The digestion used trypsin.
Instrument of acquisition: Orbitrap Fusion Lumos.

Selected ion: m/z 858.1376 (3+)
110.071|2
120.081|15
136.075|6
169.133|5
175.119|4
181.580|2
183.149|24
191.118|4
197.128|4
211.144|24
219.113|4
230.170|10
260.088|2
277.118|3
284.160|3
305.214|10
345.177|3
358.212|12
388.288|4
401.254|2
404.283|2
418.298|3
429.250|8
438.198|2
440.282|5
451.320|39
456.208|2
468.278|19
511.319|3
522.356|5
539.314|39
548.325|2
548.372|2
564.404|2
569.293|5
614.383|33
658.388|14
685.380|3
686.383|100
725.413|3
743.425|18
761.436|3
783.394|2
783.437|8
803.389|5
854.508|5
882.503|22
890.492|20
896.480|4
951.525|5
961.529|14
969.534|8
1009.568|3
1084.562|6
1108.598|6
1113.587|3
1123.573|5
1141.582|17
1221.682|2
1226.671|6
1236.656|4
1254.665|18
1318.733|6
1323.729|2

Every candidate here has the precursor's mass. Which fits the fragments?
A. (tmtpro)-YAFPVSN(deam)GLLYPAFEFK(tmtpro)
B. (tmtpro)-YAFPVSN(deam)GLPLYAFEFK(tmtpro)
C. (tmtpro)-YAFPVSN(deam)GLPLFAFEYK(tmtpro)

(tmtpro)-YAFPVSN(deam)GLPLFAFEYK(tmtpro), labeled C. Series b and y, matched ions: 11 for A, 13 for B and 17 for C.

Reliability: near certain
Fragment annotation: b3 = 686.383, b2 = 539.314, y1 = 451.320, y2 = 614.383, internal LP-CO = 183.149, internal LP = 211.144, b5 = 882.503, y4 = 890.492, b1 = 468.278, b9 = 1254.665, y3 = 743.425, b8 = 1141.582, imm. F = 120.081, a3 = 658.388, y5 = 961.529, internal PLF = 358.212, whole tag = 305.214, b6 = 969.534, b4 = 783.437, internal PLFA = 429.250, y6 = 1108.598, imm. Y = 136.075, a9 = 1226.671, b7 = 1084.562, y8 = 1318.733, a1 = 440.282, b8-H2O = 1123.573, a5 = 854.508, internal PV-CO = 169.133, b6-H2O = 951.525, internal PVSN(deam)GL = 569.293, internal AF = 219.113, b9-H2O = 1236.656, internal PV = 197.128, internal AF-CO = 191.118, y3-H2O = 725.413, a2 = 511.319, internal PVS = 284.160, a8 = 1113.587, internal FE = 277.118, internal SN(deam)G = 260.088, internal PVSN(deam)G = 456.208, y7 = 1221.682